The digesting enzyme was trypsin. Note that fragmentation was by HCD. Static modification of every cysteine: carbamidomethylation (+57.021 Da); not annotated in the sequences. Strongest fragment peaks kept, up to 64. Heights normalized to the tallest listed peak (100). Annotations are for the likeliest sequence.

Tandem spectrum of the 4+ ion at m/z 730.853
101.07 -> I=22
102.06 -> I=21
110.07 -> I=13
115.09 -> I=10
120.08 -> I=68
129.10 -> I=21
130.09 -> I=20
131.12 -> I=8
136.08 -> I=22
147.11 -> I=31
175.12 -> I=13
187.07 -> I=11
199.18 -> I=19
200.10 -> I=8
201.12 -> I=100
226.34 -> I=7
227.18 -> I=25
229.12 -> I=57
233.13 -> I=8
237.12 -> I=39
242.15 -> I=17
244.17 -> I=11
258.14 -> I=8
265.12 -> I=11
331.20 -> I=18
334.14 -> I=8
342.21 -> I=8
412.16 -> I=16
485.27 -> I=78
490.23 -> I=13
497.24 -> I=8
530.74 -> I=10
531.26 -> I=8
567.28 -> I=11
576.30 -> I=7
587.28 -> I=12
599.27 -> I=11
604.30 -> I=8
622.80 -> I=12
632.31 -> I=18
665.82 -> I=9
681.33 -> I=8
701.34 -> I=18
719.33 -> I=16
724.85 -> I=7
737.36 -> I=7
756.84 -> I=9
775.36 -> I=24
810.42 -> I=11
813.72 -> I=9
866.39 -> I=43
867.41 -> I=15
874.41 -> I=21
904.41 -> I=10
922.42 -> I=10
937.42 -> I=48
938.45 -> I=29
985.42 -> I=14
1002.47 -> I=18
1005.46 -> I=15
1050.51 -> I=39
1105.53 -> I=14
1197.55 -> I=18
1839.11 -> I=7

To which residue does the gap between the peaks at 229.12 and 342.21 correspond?
Here the gap is 113.09, a match for leucine or isoleucine (L/I) with its residue mass of 113.08.

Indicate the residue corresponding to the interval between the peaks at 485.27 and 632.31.
It works out to 147.04, which fits methionine (M) with oxidation (residue mass 147.04).

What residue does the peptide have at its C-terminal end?
The residue is lysine (K).

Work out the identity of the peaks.
101.07: Imm-Q
102.06: Imm-E
110.07: Imm-H
120.08: Imm-F
129.10: y1-H2O
130.09: y1-NH3
147.11: y1
187.07: int(GE)
199.18: int(LL-CO)
200.10: int(GAA)
201.12: a2
227.18: int(LL)
229.12: b2
242.15: int(LQ)
331.20: y3
334.14: int(FGE)
342.21: b3
485.27: y5
622.80: y11(2+)
632.31: y6
665.82: b13(2+)
701.34: b14(2+)
724.85: y13(2+)
810.42: y8-CH4SO
874.41: y8
1002.47: y9
1105.53: b10
1197.55: y23(2+)

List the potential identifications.
DLLGQQPHSEPGAAAFGELQNQM(ox)PGPSK
Confidence: 99%
Next best: none found
Likely co-fragmented peptide: TYM(ox)LAFDVNDEK (2+), giving b2 265.12, b3 412.16, y7 866.39, y8 937.42, y9 1050.51